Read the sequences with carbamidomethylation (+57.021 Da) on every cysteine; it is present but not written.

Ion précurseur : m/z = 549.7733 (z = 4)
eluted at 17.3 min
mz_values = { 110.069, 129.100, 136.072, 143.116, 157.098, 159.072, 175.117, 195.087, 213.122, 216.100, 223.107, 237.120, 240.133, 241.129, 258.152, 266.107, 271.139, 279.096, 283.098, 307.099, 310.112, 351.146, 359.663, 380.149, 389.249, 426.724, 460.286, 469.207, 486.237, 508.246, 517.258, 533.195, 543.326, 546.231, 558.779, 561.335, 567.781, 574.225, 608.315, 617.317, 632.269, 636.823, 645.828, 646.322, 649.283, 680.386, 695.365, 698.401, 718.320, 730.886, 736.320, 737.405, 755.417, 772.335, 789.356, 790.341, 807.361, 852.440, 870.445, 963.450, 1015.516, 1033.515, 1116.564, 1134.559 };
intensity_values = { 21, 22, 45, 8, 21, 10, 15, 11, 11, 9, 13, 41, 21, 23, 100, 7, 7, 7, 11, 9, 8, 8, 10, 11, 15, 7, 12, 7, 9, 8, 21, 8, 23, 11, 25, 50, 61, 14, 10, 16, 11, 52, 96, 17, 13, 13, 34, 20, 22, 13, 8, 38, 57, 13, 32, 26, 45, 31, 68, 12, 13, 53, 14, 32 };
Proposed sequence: YSQGNVSAVGVTYDGHTALTR
Confidence in the match: almost certain, 99%
Other candidates: none
Elemental formula: C94H146N28O33
Calculated mass: 2195.0607 Da
Error: +1.5 ppm
Cleavages seen: 14 of 20
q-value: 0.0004
Observed mass: 2195.064 Da
Annotation:
y1: 175.117
y3: 389.249
y4: 460.286
y5: 561.335
y6: 698.401
y7: 755.417
y8: 870.445
y9: 1033.515
y9++: 517.258
y10: 1134.559
y10++: 567.781
y11++: 617.317
y12++: 645.828
y13++: 695.365
y14++: 730.886
b6: 649.283
b7: 736.320
b8: 807.361
b10: 963.450
y2-H2O: 258.152
y5-H2O: 543.326
y6-H2O: 680.386
y7-H2O: 737.405
y8-H2O: 852.440
y8-H2O++: 426.724
y9-H2O: 1015.516
y9-H2O++: 508.246
y10-H2O: 1116.564
y10-H2O++: 558.779
y11-H2O++: 608.315
y12-H2O++: 636.823
b5-NH3: 533.195
b6-NH3: 632.269
b7-H2O: 718.320
b8-H2O: 789.356
b8-NH3: 790.341
a2: 223.107
internal VG: 157.098
internal GH: 195.087
internal SQ: 216.100
internal GNV: 271.139
internal YD: 279.096
internal TYD: 380.149
H immonium: 110.069

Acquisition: For digestion, trypsin was used. These spectra were measured on TripleTOF 5600.